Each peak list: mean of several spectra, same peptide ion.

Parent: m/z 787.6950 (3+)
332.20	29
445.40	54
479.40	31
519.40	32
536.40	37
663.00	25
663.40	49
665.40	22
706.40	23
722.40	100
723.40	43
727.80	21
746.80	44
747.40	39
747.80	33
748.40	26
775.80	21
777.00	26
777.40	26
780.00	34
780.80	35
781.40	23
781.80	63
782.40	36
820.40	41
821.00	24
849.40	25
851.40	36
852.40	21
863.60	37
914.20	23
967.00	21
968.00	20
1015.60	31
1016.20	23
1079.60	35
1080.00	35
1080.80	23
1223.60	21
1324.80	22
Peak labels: 332.20 = y3, 479.40 = y4, 536.40 = y5, 665.40 = y6, 722.40 = y7, 851.40 = y8, 706.40 = y12^2+, 863.60 = b8, 1223.60 = b11, 1324.80 = b12, 663.00 = b12^2+, 820.40 = b14^2+, 1015.60 = b18^2+, 1079.60 = b19^2+, 519.40 = y9^2+ or y5-NH3, 781.80 = precursor-H2O^3+, 723.40 = y7 M+1, 852.40 = y8 M+1
Peptide candidates:
  LADLYTDASC[+57.0215]LTWEGEGFQGK - 0.99
Mods: carbamidomethylation on C10
Bonds covered: 11 of 20

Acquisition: Biological source: Danio rerio. Fragmentation used: CID. Expect fragment mass errors of up to 0.5 m/z.